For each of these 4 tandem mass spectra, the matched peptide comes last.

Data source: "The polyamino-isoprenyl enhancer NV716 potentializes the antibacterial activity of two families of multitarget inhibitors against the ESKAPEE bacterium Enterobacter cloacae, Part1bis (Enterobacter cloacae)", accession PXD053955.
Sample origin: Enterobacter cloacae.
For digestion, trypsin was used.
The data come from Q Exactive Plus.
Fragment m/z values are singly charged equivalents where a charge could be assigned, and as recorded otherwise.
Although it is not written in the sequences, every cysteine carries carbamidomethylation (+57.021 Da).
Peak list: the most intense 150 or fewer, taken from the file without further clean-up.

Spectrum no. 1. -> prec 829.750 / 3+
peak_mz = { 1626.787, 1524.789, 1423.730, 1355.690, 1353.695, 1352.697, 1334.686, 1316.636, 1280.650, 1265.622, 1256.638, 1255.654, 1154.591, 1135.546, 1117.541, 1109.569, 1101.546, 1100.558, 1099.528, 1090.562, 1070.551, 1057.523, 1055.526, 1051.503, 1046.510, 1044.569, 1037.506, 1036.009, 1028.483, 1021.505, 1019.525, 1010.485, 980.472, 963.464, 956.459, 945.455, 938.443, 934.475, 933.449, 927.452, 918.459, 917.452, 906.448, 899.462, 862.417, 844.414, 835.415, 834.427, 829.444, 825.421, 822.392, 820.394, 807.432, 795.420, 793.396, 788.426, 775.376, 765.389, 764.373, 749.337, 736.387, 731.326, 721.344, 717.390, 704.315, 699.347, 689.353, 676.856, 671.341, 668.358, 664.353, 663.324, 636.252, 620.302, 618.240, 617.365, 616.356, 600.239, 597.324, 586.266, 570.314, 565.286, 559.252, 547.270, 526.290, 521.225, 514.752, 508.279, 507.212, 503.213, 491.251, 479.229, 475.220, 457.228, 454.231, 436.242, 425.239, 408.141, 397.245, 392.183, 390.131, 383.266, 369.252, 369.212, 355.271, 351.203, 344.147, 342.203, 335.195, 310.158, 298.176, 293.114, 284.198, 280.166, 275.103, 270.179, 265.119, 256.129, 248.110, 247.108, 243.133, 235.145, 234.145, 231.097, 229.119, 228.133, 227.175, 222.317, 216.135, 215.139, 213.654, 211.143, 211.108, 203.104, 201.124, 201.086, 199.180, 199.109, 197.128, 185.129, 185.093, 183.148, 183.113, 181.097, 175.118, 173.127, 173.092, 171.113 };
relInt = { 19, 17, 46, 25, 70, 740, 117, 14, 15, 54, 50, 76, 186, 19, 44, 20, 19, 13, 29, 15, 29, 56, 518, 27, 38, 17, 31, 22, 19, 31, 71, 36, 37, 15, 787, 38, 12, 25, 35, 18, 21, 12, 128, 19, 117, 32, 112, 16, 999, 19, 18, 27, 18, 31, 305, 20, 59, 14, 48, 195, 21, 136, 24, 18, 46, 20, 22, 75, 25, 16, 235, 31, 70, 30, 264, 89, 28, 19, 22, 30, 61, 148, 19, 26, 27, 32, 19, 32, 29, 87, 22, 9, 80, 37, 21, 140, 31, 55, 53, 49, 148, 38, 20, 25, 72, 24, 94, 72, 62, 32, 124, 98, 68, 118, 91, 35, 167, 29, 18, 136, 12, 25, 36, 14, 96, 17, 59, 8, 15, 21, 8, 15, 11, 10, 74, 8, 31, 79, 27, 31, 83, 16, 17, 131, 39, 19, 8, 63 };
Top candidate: EYDLDLITTAPTVVYEVETTSK, probability 0.99
Bonds covered: 19 of 21
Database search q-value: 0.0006
Residues the ladder does not order: E1-Y2, S21-K22
Assignments:
171.113 → int(PT-CO)
173.092 → int(TA)
173.127 → int(TV-CO)
181.097 → int(PT-H2O)
183.113 → int(TV-H2O)
185.093 → int(TT-H2O)
197.128 → int(IT-H2O)
199.109 → int(PT)
199.180 → int(LI-CO)
201.124 → int(TV)
203.104 → int(TT)
215.139 → int(IT)
216.135 → y2-H2O
227.175 → int(LI)
229.119 → int(DL)
231.097 → int(ET)
234.145 → y2
265.119 → a2
275.103 → b2-H2O
280.166 → int(PTV-H2O)
293.114 → b2
298.176 → int(PTV)
335.195 → y3
342.203 → int(LDL)
344.147 → int(DLD)
369.212 → int(APTV)
390.131 → b3-H2O
392.183 → int(YDL)
397.245 → int(PTVV)
408.141 → b3
436.242 → y4
457.228 → int(DLDL)
491.251 → int(VVYE)
503.213 → b4-H2O
507.212 → int(YDLD)
521.225 → b4
547.270 → y5-H2O
565.286 → y5
618.240 → b5-H2O
636.252 → b5
664.353 → y6
676.856 → y12 2+
689.353 → int(PTVVYE)
721.344 → a6
731.326 → b6-H2O
749.337 → b6
793.396 → y7
834.427 → a7
844.414 → b7-H2O
862.417 → b7
938.443 → y8-H2O
945.455 → b8-H2O
956.459 → y8
963.464 → b8
1037.506 → y9-H2O
1046.510 → b9-H2O
1055.526 → y9
1117.541 → b10-H2O
1135.546 → b10
1154.591 → y10
1255.654 → y11
1334.686 → y12-H2O
1352.697 → y12
1353.695 → y12 iso1
1423.730 → y13
1524.789 → y14

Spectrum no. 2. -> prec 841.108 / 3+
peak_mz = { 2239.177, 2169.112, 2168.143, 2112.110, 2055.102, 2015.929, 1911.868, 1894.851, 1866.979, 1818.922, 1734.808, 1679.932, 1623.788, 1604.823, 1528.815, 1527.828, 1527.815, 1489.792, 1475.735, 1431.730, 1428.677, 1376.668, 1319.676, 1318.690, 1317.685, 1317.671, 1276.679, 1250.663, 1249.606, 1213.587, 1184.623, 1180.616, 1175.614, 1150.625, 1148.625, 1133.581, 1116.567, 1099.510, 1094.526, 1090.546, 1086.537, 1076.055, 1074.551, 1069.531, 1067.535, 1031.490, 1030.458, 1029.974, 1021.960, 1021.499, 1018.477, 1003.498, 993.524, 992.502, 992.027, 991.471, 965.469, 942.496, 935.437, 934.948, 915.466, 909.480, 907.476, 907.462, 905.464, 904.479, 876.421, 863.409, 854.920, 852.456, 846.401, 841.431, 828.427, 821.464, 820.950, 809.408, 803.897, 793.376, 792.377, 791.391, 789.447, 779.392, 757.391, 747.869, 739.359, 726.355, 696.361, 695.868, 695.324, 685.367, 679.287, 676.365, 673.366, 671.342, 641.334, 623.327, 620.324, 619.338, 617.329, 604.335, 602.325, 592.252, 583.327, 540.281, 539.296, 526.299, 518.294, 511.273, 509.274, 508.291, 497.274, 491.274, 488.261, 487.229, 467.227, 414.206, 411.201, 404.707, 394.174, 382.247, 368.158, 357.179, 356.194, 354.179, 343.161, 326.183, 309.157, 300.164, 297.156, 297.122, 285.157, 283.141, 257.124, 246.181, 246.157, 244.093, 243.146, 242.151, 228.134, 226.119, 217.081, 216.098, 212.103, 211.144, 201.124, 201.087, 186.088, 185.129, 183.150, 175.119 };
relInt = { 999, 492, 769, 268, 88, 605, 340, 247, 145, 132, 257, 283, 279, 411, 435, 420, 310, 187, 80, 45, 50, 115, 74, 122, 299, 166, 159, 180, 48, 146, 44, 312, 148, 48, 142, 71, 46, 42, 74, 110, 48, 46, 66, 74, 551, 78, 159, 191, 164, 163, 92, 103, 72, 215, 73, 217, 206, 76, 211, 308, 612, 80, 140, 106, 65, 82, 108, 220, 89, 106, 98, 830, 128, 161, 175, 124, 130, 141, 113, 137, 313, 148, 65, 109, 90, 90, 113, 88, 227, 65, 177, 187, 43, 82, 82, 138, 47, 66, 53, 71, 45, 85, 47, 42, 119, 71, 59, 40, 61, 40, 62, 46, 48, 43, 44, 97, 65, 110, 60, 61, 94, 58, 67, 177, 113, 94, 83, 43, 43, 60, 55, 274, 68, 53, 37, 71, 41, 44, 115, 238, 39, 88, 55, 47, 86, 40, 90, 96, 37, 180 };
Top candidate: GPQAGGAVQDLPIHLYDLGTGSQVK, probability 0.99
Bonds covered: 17 of 24
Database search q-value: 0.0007
Residues the ladder does not order: G1-Q3, G6-A7, Q9-D10, P12-I13, G21-S22, V24-K25
Assignments:
186.088 → int(AGG)
216.098 → int(GTG)
228.134 → int(GAV)
246.181 → y2
257.124 → int(QAG)
283.141 → b3
285.157 → int(GGAV)
297.156 → int(PQA)
326.183 → a4
343.161 → int(VQD)
354.179 → b4
356.194 → int(GAVQ)
357.179 → int(QDL)
394.174 → b5-NH3
411.201 → b5
518.294 → y5
602.325 → y6-NH3
619.338 → y6
620.324 → b8-H2O
671.342 → b14 2+
676.365 → y7
789.447 → y8
809.408 → b16 2+
820.950 → y15 2+
863.409 → b10-H2O
904.479 → y9
942.496 → y17 2+
992.027 → y18 2+
993.524 → b20-H2O 2+
1067.535 → y10
1074.551 → b22 2+
1076.055 → y21-NH3 2+
1175.614 → y23-NH3 2+
1180.616 → y11
1317.685 → y12
1318.690 → y12 iso1
1527.815 → y14
1528.815 → y14 iso1
1866.979 → y17-NH3
2168.143 → y21
2239.177 → y22

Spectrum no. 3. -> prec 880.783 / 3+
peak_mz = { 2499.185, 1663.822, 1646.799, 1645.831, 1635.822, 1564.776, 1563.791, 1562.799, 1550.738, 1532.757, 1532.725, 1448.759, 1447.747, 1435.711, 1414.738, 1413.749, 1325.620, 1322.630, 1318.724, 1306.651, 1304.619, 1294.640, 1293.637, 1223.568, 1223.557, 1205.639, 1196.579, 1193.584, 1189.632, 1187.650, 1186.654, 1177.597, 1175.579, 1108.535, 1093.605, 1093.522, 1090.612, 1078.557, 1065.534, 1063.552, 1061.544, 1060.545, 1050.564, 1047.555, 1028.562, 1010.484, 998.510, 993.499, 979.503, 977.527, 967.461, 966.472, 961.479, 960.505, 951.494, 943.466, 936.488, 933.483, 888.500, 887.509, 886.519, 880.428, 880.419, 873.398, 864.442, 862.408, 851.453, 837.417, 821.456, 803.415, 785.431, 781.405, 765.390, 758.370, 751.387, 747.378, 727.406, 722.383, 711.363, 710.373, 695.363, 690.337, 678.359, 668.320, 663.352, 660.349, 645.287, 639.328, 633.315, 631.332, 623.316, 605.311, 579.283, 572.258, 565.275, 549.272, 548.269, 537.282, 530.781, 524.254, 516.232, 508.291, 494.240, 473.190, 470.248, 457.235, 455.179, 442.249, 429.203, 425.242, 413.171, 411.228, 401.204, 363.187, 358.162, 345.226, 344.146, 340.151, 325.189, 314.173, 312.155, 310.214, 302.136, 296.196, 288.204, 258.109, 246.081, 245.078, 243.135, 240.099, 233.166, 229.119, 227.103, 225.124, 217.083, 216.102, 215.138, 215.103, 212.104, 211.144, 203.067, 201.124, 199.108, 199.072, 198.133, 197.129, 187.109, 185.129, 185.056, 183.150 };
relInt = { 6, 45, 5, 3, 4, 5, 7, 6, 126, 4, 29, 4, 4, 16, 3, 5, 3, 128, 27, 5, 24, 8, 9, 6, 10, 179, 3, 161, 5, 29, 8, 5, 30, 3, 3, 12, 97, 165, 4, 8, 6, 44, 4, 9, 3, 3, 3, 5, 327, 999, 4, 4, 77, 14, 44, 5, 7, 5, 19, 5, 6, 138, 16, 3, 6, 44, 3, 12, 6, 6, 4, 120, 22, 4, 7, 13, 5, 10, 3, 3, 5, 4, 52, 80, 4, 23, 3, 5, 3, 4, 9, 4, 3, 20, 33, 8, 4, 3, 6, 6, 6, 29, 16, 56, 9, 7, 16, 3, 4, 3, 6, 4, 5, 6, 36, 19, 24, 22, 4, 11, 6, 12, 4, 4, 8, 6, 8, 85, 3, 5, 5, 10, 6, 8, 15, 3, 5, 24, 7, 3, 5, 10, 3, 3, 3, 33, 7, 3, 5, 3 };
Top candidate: EQVHALSDVVDELDIPVLCYGLR, probability 0.99
Bonds covered: 16 of 22
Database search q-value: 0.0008
Residues the ladder does not order: E1-Q2, V3-H4, D8-V10, P16-V17, L22-R23
Assignments:
183.150 → int(IP-CO)
185.056 → int(SD-H2O)
185.129 → int(AL)
187.109 → int(DV-CO)
197.129 → int(PV)
198.133 → int(PV) iso1
201.124 → int(LS)
203.067 → int(SD)
211.144 → int(IP)
215.103 → int(DV)
215.138 → int(EL-CO)
217.083 → int(DE-CO)
225.124 → int(EL-H2O)
229.119 → int(LD)
240.099 → b2-H2O
243.135 → int(EL)
245.078 → int(DE)
246.081 → int(DE) iso1
258.109 → b2
288.204 → y2
302.136 → int(SDV)
310.214 → int(IPV)
314.173 → int(DVV)
340.151 → b3-NH3
344.146 → int(VDE)
345.226 → y3
358.162 → int(DEL)
401.204 → int(SDVV)
425.242 → int(DIPV)
470.248 → int(PVLC)
473.190 → int(DELD)
494.240 → b4
508.291 → y4
530.781 → b10-H2O 2+
537.282 → a5
565.275 → b5
660.349 → b6-H2O
668.320 → y5
678.359 → b6
747.378 → b7-H2O
765.390 → b7
781.405 → y6
862.408 → b8-H2O
960.505 → y8-NH3
961.479 → b9-H2O
977.527 → y8
1050.564 → a10
1060.545 → b10-H2O
1061.544 → b10-H2O iso1
1078.557 → b10
1090.612 → y9
1175.579 → b11-H2O
1193.584 → b11
1205.639 → y10
1294.640 → a12
1304.619 → b12-H2O
1318.724 → y11
1322.630 → b12
1435.711 → b13
1532.725 → b14-H2O
1550.738 → b14
1562.799 → y13
1563.791 → y13 iso1
1635.822 → a15
1646.799 → b15-NH3
1663.822 → b15

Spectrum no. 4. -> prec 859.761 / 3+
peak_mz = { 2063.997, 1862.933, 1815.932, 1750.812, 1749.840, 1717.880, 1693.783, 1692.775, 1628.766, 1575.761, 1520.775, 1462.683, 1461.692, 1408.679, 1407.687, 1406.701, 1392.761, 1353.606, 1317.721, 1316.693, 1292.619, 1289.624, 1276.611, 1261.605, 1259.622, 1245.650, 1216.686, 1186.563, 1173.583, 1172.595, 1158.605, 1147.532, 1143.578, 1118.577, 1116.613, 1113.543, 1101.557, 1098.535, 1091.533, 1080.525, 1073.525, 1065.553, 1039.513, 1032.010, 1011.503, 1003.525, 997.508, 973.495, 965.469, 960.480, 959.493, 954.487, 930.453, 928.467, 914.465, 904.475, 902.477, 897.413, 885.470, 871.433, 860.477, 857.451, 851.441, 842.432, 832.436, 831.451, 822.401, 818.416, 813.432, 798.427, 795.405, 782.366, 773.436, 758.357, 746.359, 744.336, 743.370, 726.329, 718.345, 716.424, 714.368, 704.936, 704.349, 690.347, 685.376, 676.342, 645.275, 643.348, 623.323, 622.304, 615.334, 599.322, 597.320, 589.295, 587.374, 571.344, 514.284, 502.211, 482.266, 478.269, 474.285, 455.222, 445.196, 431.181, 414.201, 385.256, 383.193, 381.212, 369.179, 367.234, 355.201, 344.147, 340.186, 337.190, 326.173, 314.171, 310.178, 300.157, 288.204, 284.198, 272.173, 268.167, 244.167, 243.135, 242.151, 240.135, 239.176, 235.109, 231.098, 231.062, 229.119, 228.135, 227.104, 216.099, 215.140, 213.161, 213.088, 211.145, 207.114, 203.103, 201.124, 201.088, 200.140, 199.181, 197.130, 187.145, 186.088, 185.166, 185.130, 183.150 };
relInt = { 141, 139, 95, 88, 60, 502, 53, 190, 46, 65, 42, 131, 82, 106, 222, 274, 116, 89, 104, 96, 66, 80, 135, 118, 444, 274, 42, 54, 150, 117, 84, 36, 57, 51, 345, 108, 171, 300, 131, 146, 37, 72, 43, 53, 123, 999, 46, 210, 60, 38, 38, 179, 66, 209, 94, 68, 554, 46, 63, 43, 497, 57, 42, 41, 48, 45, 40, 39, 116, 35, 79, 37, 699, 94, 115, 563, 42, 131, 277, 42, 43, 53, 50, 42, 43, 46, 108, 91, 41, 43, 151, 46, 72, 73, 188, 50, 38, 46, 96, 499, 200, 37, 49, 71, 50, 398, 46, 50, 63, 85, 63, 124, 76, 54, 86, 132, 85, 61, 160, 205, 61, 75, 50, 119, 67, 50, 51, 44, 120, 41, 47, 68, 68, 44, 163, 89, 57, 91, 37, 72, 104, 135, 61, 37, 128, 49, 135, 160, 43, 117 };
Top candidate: LEGGCQVPIGSYAELTEGELWLR, probability 0.99
Bonds covered: 17 of 22
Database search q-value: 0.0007
Residues the ladder does not order: L1-E2, G4-Q6, P8-I9, L22-R23
Assignments:
215.140 → a2
243.135 → b2
268.167 → int(PIG)
288.204 → y2
300.157 → b3
314.171 → int(AEL)
355.201 → int(PIGS)
367.234 → int(VPIG)
474.285 → y3
587.374 → y4
623.323 → y10 2+
645.275 → b6
716.424 → y5
726.329 → b7-H2O
744.336 → b7
773.436 → y6
902.477 → y7
954.487 → b9
1003.525 → y8
1011.503 → b10
1080.525 → b11-H2O
1098.535 → b11
1116.613 → y9
1245.650 → y10
1261.605 → b12
1316.693 → y11
1461.692 → b14
1815.932 → y16-H2O